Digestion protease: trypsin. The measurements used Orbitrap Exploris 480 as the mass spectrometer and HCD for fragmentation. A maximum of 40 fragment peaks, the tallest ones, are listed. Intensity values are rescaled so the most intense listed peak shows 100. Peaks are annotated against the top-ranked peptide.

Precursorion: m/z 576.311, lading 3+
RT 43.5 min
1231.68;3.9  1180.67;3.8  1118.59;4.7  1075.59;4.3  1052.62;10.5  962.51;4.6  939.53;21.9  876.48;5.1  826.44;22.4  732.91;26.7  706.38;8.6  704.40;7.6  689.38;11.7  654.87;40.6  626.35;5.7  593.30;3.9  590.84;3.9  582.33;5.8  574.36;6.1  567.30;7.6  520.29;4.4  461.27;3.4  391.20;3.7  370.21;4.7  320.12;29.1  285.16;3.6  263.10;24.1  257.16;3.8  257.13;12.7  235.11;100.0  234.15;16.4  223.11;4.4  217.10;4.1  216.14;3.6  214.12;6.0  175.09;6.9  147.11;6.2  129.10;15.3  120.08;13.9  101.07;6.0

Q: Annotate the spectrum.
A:
235.11	a2
654.87	y12^2
320.12	b3
732.91	y14^2
263.10	b2
826.44	y7
939.53	y8
234.15	y2
129.10	y1-H2O
120.08	imm F
257.13	internal GAQ
689.38	y6
1052.62	y9
704.40	y13^2
147.11	y1
574.36	y5
101.07	imm Q
214.12	internal GVG
582.33	y10-NH3^2
626.35	y11^2
370.21	internal GAQI
590.84	y10^2
1180.67	y10
216.14	y2-H2O
285.16	internal GVGA
461.27	y4

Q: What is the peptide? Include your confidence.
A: DFGVGAQILHDLNISK (0.99)

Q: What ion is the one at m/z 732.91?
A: m/z 732.91 is labelled y14^2, which refers to the last 14 residues (GVGAQILHDLNISK), charge 2+.

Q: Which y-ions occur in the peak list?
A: y1, y2, y4, y5, y6, y7, y8, y9, y10, y11, y12, y13 and y14.

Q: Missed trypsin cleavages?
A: No.